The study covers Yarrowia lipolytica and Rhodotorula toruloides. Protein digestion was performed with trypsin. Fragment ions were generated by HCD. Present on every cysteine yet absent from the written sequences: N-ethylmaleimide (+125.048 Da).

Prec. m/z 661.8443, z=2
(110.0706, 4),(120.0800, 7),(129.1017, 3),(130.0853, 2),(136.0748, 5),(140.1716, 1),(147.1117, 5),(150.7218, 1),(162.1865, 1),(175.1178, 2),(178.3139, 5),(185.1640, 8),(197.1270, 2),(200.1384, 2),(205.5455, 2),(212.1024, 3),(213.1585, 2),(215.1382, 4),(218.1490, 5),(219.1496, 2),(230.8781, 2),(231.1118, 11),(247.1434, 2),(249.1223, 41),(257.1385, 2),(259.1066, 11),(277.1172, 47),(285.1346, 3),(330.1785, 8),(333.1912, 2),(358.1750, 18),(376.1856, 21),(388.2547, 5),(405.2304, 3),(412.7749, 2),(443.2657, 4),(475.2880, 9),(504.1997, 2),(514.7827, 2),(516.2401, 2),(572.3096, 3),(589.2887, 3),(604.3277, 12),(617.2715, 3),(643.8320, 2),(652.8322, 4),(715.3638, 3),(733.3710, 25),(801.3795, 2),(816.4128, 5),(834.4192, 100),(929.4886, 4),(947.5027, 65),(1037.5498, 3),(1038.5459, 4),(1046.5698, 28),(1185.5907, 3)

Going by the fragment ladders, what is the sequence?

The precursor, m/z 661.8443 with charge state 2+, has neutral mass 1321.674 Da.

y ladder from the C-terminus, baseline water + proton = 19.018:
y1 147.1117: +128.0939 = K
y2 218.1490: +71.0373 = A
y4 388.2547: +170.1057 = a gap that may be A + V, or G + L/I (this step gives no order)
y5 475.2880: +87.0333 = S
y6 604.3277: +129.0397 = E
y7 733.3710: +129.0433 = E
y8 834.4192: +101.0482 = T
y9 947.5027: +113.0835 = L/I
y10 1046.5698: +99.0671 = V
Delta (MH+ - last y): 276.11 = a gap that may be E + F (this step gives no order)

Series: b; read from: N-terminus; start: a proton (1.007):
b2 277.1172: +276.1099 = a gap that may be E + F (this step gives no order)
b3 376.1856: +99.0684 = V

Partial sequence: [276.1099]VLTEES[170.1057]AK. Leu and Ile weigh the same, so both are written L.

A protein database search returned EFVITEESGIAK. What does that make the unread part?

EF accounts for the 276.1099 gap (calc. 276.111).
GI accounts for the 170.1057 gap (calc. 170.106).
Its calculated mass is 1321.677 Da, and the precursor gives 1321.674.

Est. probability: 0.99
Fragment ions: 147.11 = y1; 218.15 = y2; 388.25 = y4; 475.29 = y5; 604.33 = y6; 733.37 = y7; 834.42 = y8; 947.50 = y9; 1046.57 = y10; 277.12 = b2; 376.19 = b3; 129.10 = y1-H2O; 130.09 = y1-NH3; 200.14 = y2-H2O; 715.36 = y7-H2O; 816.41 = y8-H2O; 929.49 = y9-H2O; 514.78 = y10-H2O²⁺; 259.11 = b2-H2O; 358.18 = b3-H2O; 572.31 = b5-H2O; 249.12 = a2; 652.83 = prec-H2O²⁺; 185.16 = int(VI-CO); 197.13 = int(IT-H2O); 213.16 = int(VI); 215.14 = int(IT); 219.15 = int(FV-CO); 247.14 = int(FV); 120.08 = immonium F